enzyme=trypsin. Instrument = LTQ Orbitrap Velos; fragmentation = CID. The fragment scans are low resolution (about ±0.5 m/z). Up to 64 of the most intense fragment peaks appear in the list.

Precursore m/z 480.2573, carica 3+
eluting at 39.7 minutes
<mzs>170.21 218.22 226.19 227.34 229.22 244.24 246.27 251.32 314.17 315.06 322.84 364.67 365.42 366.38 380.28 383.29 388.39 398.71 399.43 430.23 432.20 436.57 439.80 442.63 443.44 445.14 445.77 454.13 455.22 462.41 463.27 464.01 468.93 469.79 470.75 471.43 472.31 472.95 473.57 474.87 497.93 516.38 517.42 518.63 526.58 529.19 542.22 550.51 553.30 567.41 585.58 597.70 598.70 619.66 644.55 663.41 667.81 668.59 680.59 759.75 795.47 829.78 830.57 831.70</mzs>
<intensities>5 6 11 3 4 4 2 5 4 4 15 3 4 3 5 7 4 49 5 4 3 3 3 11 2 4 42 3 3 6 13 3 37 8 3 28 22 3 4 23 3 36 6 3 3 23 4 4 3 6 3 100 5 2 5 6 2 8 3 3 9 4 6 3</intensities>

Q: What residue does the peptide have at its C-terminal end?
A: It is arginine (R).

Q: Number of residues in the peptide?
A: The peptide is 13 residues long.

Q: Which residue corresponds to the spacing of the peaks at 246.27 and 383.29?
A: The observed gap, 137.02, agrees with the residue mass of histidine (H), 137.06.

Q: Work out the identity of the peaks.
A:
| m/z | ion |
|---|---|
| 388.39 | y3+ +NVR |
| 516.38 | y5+ +AG |
| 644.55 | y6+ +K |
| 322.84 | y6++ |
| 529.19 | y10++ |
| 597.70 | y11++ +H |
| 442.63 | y12+++ +M |
| 246.27 | b2+ +NM |
| 383.29 | b3+ +H |
| 567.41 | b5+ +LA |
| 680.59 | b6+ +I |
| 795.47 | b7+ +D |
| 463.27 | y9-H2O++ |
| 218.22 | a2+ |
| 517.42 | y5+ isotope |

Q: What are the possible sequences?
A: NMHLAIDKAGNVR
ID confidence: near certain
Close rivals: none in contention

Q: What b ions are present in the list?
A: b2, b3, b5, b6 and b7.

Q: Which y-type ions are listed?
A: y3, y5, y6, y10, y11 and y12.

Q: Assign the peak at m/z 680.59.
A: For m/z 680.59, the assignment is b6+: the first 6 residues (NMHLAI), charge 1+.

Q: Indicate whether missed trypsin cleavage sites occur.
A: 1, C-terminal to K8.